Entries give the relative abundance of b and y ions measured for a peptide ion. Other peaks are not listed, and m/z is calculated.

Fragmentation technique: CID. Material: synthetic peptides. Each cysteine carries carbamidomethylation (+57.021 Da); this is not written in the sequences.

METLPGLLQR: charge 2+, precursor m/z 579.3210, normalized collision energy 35
175.119: 1 <y1>
261.090: 10 <b2>
303.178: 2 <y2>
342.214: 4 <y6^2+>
362.138: 12 <b3>
398.756: 1 <y7^2+>
416.262: 6 <y3>
449.279: 1 <y8^2+>
475.222: 22 <b4>
513.801: 1 <y9^2+>
529.346: 1 <y4>
572.275: 1 <b5>
586.367: 3 <y5>
629.296: 1 <b6>
683.420: 100 <y6>
742.380: 4 <b7>
796.504: 7 <y7>
855.464: 2 <b8>
897.552: 24 <y8>
983.523: 2 <b9>
1026.594: 2 <y9>

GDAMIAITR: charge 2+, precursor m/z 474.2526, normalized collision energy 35
173.056: 1 <b2>
175.119: 4 <y1>
244.093: 9 <b3>
276.167: 27 <y2>
287.190: 1 <y5^2+>
352.710: 2 <y6^2+>
375.133: 22 <b4>
388.228: 10 <y7^2+>
389.251: 29 <y3>
460.288: 100 <y4>
488.217: 45 <b5>
559.254: 24 <b6>
573.372: 70 <y5>
672.339: 23 <b7>
704.412: 14 <y6>
773.386: 7 <b8>
775.449: 7 <y7>

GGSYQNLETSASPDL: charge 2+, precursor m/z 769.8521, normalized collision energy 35
247.129: 3 <y2>
344.182: 40 <y3>
365.146: 2 <b4>
431.214: 46 <y4>
493.204: 57 <b5>
502.251: 7 <y5>
589.283: 22 <y6>
607.247: 8 <b6>
690.330: 86 <y7>
720.331: 47 <b7>
819.373: 78 <y8>
849.374: 42 <b8>
932.457: 19 <y9>
950.421: 19 <b9>
1037.453: 12 <b10>
1046.500: 100 <y10>
1108.491: 68 <b11>
1174.559: 6 <y11>
1195.523: 56 <b12>
1292.575: 1 <b13>
1337.622: 7 <y12>
1407.602: 2 <b14>
1424.654: 1 <y13>

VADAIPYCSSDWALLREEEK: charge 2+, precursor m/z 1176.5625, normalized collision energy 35
357.177: 3 <b4>
405.198: 2 <y3>
470.261: 4 <b5>
534.241: 3 <y4>
567.314: 2 <b6>
644.830: 2 <y10^2+>
690.342: 7 <y5>
730.377: 2 <b7>
731.862: 1 <y12^2+>
803.426: 7 <y6>
890.408: 5 <b8>
893.409: 1 <y14^2+>
916.510: 9 <y7>
941.936: 100 <y15^2+>
974.467: 6 <b17^2+>
977.440: 3 <b9>
987.547: 11 <y8>
998.478: 14 <y16^2+>
1033.996: 45 <y17^2+>
1038.988: 2 <b18^2+>
1064.472: 1 <b10>
1091.510: 9 <y18^2+>
1103.510: 4 <b19^2+>
1127.028: 5 <y19^2+>
1288.653: 3 <y10>
1365.578: 1 <b12>
1375.685: 11 <y11>
1436.615: 1 <b13>
1462.717: 9 <y12>
1662.783: 2 <b15>
1785.811: 3 <y14>
1882.864: 62 <y15>
1947.927: 1 <b17>
1995.948: 1 <y16>

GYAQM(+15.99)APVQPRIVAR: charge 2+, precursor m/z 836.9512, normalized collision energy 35
246.156: 11 <y2>
292.129: 10 <b3>
345.224: 17 <y3>
420.188: 12 <b4>
420.264: 12 <y7^2+>
458.309: 38 <y4>
518.325: 68 <y9^2+>
553.843: 75 <y10^2+>
567.223: 37 <b5>
608.301: 7 <b11^2+>
614.410: 21 <y5>
627.361: 23 <y11^2+>
638.260: 36 <b6>
691.390: 24 <y12^2+>
711.462: 68 <y6>
714.377: 34 <b13^2+>
726.909: 34 <y13^2+>
735.313: 41 <b7>
749.895: 21 <b14^2+>
808.440: 47 <y14^2+>
839.521: 9 <y7>
938.589: 8 <y8>
962.440: 36 <b9>
1035.642: 68 <y9>
1059.493: 5 <b10>
1106.679: 23 <y10>
1215.594: 21 <b11>
1253.715: 14 <y11>
1328.678: 14 <b12>
1381.773: 3 <y12>
1427.746: 14 <b13>
1452.810: 19 <y13>
1498.783: 100 <b14>

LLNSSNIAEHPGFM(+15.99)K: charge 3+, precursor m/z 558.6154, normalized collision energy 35
221.112: 1 <y3^2+>
227.175: 90 <b2>
294.148: 1 <y2>
298.149: 4 <y5^2+>
341.218: 16 <b3>
366.679: 3 <y6^2+>
428.250: 11 <b4>
431.200: 3 <y7^2+>
441.217: 3 <y3>
466.718: 20 <y8^2+>
498.238: 5 <y4>
515.282: 17 <b5>
523.260: 15 <y9^2+>
540.278: 45 <b10^2+>
580.282: 27 <y10^2+>
588.804: 2 <b11^2+>
595.291: 17 <y5>
617.315: 2 <b12^2+>
623.798: 42 <y11^2+>
629.325: 3 <b6>
667.314: 89 <y12^2+>
690.849: 3 <b13^2+>
732.350: 6 <y6>
742.409: 4 <b7>
780.877: 100 <y14^2+>
813.446: 1 <b8>
861.392: 3 <y7>
932.429: 7 <y8>
942.489: 2 <b9>
1045.514: 1 <y9>
1079.548: 1 <b10>
1159.556: 1 <y10>
1233.622: 1 <b12>
1246.589: 1 <y11>

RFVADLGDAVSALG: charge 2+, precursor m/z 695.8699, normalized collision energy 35
260.160: 1 <y3>
304.177: 1 <b2>
347.193: 4 <y4>
380.211: 1 <b7^2+>
403.245: 1 <b3>
437.725: 1 <b8^2+>
446.261: 2 <y5>
473.243: 2 <b9^2+>
474.282: 2 <b4>
517.298: 1 <y6>
522.777: 11 <b10^2+>
566.293: 4 <b11^2+>
589.309: 3 <b5>
601.812: 31 <b12^2+>
632.325: 1 <y7>
658.354: 100 <b13^2+>
702.393: 2 <b6>
759.415: 1 <b7>
802.430: 1 <y9>
874.442: 2 <b8>
917.457: 1 <y10>
945.479: 5 <b9>
988.495: 1 <y11>
1044.547: 18 <b10>
1087.563: 1 <y12>
1131.579: 4 <b11>
1202.616: 15 <b12>

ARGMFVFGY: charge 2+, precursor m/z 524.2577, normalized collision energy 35
182.081: 29 <y1>
228.146: 1 <b2>
239.103: 55 <y2>
285.167: 1 <b3>
331.676: 1 <b6^2+>
386.171: 74 <y3>
405.210: 6 <b7^2+>
416.207: 8 <b4>
433.721: 22 <b8^2+>
485.239: 9 <y4>
563.276: 11 <b5>
632.308: 6 <y5>
662.344: 100 <b6>
763.348: 1 <y6>
809.413: 96 <b7>
820.370: 2 <y7>
866.434: 48 <b8>
976.471: 1 <y8>

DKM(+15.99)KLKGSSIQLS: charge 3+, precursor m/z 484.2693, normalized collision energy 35
196.086: 1 <b3^2+>
219.134: 12 <y2>
244.129: 1 <b2>
260.133: 1 <b4^2+>
347.193: 1 <y3>
391.165: 1 <b3>
409.234: 1 <b7^2+>
410.232: 1 <y8^2+>
452.750: 1 <b8^2+>
460.277: 1 <y4>
496.266: 1 <b9^2+>
519.260: 1 <b4>
530.822: 1 <y10^2+>
547.309: 1 <y5>
552.808: 11 <b10^2+>
604.339: 1 <y11^2+>
616.837: 98 <b11^2+>
632.344: 1 <b5>
634.341: 1 <y6>
668.387: 1 <y12^2+>
673.379: 100 <b12^2+>
691.362: 1 <y7>
760.439: 1 <b6>
819.457: 1 <y8>
991.524: 1 <b9>
1104.608: 1 <b10>

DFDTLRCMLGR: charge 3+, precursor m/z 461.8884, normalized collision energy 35
173.116: 1 <y3^2+>
175.119: 3 <y1>
232.140: 2 <y2>
238.636: 1 <y4^2+>
263.103: 12 <b2>
345.224: 4 <y3>
374.685: 4 <b6^2+>
378.130: 3 <b3>
396.702: 8 <y6^2+>
453.244: 19 <y7^2+>
476.265: 2 <y4>
479.177: 3 <b4>
503.768: 11 <y8^2+>
520.220: 2 <b8^2+>
561.281: 100 <y9^2+>
576.762: 3 <b9^2+>
592.261: 7 <b5>
605.273: 1 <b10^2+>
634.816: 2 <y10^2+>
636.296: 9 <y5>
748.362: 1 <b6>
792.397: 1 <y6>
905.481: 1 <y7>
908.393: 1 <b7>
1039.434: 1 <b8>